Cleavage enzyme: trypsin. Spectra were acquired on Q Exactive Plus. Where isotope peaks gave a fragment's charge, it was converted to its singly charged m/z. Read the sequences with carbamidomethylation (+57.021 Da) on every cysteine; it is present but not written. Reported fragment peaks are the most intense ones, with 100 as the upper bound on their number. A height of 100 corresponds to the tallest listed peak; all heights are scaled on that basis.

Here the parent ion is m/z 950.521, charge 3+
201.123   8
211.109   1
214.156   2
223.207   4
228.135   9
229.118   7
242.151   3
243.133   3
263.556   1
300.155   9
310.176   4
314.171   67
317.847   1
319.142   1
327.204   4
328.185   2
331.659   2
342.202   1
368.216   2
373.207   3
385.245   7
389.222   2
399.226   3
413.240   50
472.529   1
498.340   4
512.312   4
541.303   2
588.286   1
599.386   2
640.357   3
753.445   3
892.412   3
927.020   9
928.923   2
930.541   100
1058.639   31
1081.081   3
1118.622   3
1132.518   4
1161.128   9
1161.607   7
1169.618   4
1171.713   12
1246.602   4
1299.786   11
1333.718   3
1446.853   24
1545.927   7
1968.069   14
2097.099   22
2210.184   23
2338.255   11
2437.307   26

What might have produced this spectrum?
#1 AIEVVQLEDGSYVFQLKPAYTPLIR | 99%

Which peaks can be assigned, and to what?
930.541 y8; 314.171 b3; 413.240 b4; 1058.639 y9; 2437.307 y21; 1446.853 y12; 2210.184 y19; 2097.099 y18; 1968.069 y17; 1171.713 y10; 1299.786 y11; 2338.255 y20; 1161.128 y20-NH3^2; 228.135 int. VQ; 927.020 y16^2; 201.123 int. EV-CO; 229.118 int. EV; 385.245 a4; 1545.927 y13; 512.312 b5; 1169.618 y20^2; 310.176 int. EVV-H2O; 498.340 y4; 327.204 int. VVQ; 242.151 int. QL; 753.445 b7; 640.357 b6; 243.133 int. IE; 328.185 int. EVV; 214.156 int. QL-CO; 599.386 y5; 211.109 int. EV-H2O; 342.202 int. IEV

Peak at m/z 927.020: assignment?
m/z 927.020 is due to y16^2, that is, the last 16 residues (GSYVFQLKPAYTPLIR), charge 2+.

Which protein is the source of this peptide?
SMC-Scp complex subunit ScpB (NVIE_006990, A0A060HP20), residues 59 to 83.

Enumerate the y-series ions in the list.
y4, y5, y8, y9, y10, y11, y12, y13, y16, y17, y18, y19, y20 and y21.

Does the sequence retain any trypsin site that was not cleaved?
No site was missed.